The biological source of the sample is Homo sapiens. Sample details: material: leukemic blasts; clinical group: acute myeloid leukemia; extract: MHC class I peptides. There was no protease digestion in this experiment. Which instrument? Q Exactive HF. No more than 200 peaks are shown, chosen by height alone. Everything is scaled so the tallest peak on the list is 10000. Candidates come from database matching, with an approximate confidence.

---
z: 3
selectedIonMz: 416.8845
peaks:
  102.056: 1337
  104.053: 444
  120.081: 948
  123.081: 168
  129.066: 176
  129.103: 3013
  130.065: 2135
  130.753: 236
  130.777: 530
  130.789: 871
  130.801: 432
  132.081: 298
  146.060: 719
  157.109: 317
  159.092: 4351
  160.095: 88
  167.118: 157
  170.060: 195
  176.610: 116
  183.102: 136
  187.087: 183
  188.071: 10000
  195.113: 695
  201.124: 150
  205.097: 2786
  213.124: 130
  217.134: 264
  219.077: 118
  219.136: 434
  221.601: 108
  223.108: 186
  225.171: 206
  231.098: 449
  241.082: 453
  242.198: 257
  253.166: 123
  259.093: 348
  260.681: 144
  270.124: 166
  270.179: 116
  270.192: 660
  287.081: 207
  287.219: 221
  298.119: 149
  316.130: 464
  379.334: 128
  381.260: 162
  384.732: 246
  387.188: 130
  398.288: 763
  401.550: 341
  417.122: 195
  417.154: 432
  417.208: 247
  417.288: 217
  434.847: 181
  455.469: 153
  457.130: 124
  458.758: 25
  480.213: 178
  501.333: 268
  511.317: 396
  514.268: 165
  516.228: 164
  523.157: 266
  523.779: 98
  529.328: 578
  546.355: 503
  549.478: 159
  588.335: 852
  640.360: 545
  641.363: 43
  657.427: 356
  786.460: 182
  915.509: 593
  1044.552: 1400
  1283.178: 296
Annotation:
* 102.06 = Imm-E
* 104.05 = Imm-M
* 159.09 = Imm-W
* 160.10 = Imm-W 13C
* 187.09 = y1-18
* 205.10 = y1
* 242.20 = a2
* 253.17 = b2-17
* 270.19 = b2
* 316.13 = y2-18
* 381.26 = b3-17
* 384.73 = b6-18^2
* 387.19 = internal KEE
* 398.29 = b3
* 501.33 = a4
* 511.32 = b4-18
* 514.27 = b8-17^2
* 516.23 = internal KEEE
* 529.33 = b4
* 657.43 = b5
* 786.46 = b6
* 915.51 = b7
* 1044.55 = b8
ID: RLKMKEEEW
How sure: 99%
Intensity explained: 35%
Taxon: Homo sapiens
Residues whose order the peaks leave open: R1-L2